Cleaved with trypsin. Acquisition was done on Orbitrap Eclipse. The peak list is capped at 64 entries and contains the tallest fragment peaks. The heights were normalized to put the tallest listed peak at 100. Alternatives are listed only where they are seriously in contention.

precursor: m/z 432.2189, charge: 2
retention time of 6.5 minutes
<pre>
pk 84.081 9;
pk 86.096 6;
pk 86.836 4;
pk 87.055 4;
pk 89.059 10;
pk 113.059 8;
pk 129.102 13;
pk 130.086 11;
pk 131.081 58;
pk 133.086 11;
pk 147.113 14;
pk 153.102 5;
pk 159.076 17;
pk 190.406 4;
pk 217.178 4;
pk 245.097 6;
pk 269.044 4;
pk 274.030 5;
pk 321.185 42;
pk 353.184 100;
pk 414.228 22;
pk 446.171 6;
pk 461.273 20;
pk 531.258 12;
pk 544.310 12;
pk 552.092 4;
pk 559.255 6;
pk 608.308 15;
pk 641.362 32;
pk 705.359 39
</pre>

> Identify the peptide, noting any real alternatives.
SAPM[Oxidation]SGGIK
Conf.: 0.99

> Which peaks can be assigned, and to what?
y(1)+ at 147.113 | y(5)+ at 461.273 | y(6)+ at 608.308 | y(7)+ at 705.359 | y(7)++ at 353.184 | b(2)+ at 159.076 | y(1)-H2O+ at 129.102 | y(1)-NH3+ at 130.086 | y(6)-CH4SO+ at 544.310 | y(7)-CH4SO+ at 641.362 | y(7)-CH4SO++ at 321.185 | a(2)+ at 131.081 | int. PM[Oxidation] at 245.097 | int. PM[Oxidation]SGG at 446.171 | int. PM[Oxidation]SGGI at 559.255 | immonium K-NH3 at 84.081 | immonium L/I at 86.096